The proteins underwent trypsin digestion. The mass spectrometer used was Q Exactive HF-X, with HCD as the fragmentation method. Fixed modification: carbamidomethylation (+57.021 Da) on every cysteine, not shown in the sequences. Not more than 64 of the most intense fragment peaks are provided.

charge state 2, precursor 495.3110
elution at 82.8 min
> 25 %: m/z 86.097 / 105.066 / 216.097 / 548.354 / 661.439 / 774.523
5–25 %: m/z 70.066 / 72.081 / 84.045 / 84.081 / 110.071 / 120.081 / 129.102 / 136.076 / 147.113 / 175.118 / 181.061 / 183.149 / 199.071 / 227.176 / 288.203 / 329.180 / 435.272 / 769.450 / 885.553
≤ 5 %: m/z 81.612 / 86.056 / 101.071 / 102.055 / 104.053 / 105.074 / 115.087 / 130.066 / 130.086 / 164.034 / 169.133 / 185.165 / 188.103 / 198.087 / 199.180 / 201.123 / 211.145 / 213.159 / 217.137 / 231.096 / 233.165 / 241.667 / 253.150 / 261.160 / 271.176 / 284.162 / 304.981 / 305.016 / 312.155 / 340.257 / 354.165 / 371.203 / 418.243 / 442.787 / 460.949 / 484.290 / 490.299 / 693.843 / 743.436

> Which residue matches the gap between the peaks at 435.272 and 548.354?
The spacing of 113.082 matches leucine or isoleucine (L/I), whose residue mass is 113.084.

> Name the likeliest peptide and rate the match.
{"SQLLLFLR": "near certain, 99%"}

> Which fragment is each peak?
175.118 y1 +R; 288.203 y2 +L; 435.272 y3 +F; 548.354 y4 +L; 661.439 y5 +L; 774.523 y6 +L; 216.097 b2 +SQ; 329.180 b3 +L; 271.176 y2-NH3; 418.243 y3-NH3; 885.553 y7-NH3; 198.087 b2-H2O; 199.071 b2-NH3; 312.155 b3-NH3; 188.103 a2; 199.180 int(LL-CO); 227.176 int(LL); 233.165 int(LF-CO); 261.160 int(LF); 340.257 int(LLL); 84.045 Q-NH3 immonium; 86.097 L/I immonium; 101.071 Q immonium; 120.081 F immonium